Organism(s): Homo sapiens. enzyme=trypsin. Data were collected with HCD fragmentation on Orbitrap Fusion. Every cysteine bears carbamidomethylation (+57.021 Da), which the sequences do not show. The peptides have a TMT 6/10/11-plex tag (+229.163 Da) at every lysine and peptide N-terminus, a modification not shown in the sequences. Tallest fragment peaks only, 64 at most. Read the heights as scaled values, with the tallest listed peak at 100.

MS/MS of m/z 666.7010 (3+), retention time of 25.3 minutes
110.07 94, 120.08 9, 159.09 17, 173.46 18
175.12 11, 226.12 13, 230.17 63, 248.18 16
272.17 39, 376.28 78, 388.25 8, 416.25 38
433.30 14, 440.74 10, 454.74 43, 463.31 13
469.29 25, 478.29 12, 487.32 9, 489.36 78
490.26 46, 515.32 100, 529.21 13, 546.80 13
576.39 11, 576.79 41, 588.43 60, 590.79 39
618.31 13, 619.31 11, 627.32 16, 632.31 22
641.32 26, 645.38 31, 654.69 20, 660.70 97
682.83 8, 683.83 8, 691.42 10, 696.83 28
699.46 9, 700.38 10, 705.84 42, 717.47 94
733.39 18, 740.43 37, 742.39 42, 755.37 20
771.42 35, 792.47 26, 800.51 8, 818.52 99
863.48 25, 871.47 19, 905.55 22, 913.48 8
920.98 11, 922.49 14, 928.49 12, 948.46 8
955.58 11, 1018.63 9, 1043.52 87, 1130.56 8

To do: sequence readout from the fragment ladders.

The neutral mass is 1997.081 Da for the 3+ precursor at m/z 666.7010.

The y series goes from the C-terminus, and its starting value is water plus a proton (19.018):
y1 376.28: +357.26 = K(+229.16)
y2 489.36: +113.08 = L/I
y3 588.43: +99.07 = V
y4 717.47: +129.04 = E
y5 818.52: +101.05 = T
y6 955.58: +137.06 = H
Gap from the last y ion to MH+: 1042.51 = an unread stretch

The b ions, taken from the N-terminus, build up from a proton (1.007):
b1 416.25: +415.24 = W with the terminal +229.16
b2 515.32: +99.07 = V
b4 740.43: +225.11 = a gap that may be P + Q (this step gives no order)
b5 871.47: +131.04 = M
b6 928.49: +57.02 = G
b7 1043.52: +115.03 = D

From these steps alone: WV(225.11 Da)MGDHTEVLK. Any L could be I.

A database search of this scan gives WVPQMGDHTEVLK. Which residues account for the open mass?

225.11: PQ, 225.111 by calculation
Calculated mass 1997.081 Da; observed 1997.081 Da.

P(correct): 99%
Fragment matches:
immonium H: 110.07
immonium W: 159.09
internal PQ: 226.12
cleaved tag: 230.17
y1+: 376.28
a1+: 388.25
b1+: 416.25
y6-H2O++: 469.29
y6++: 478.29
a2+: 487.32
y2+: 489.36
b2+: 515.32
internal PQMGD: 529.21
y3+: 588.43
b8++: 590.79
b9-H2O++: 632.31
b9++: 641.32
precursor-H2O+++: 660.70
b10-H2O++: 696.83
y4-H2O+: 699.46
b10++: 705.84
y4+: 717.47
y11-H2O++: 733.39
b4+: 740.43
y11++: 742.39
b11++: 755.37
y5-H2O+: 800.51
y5+: 818.52
b5+: 871.47
b6+: 928.49
y6+: 955.58
b7+: 1043.52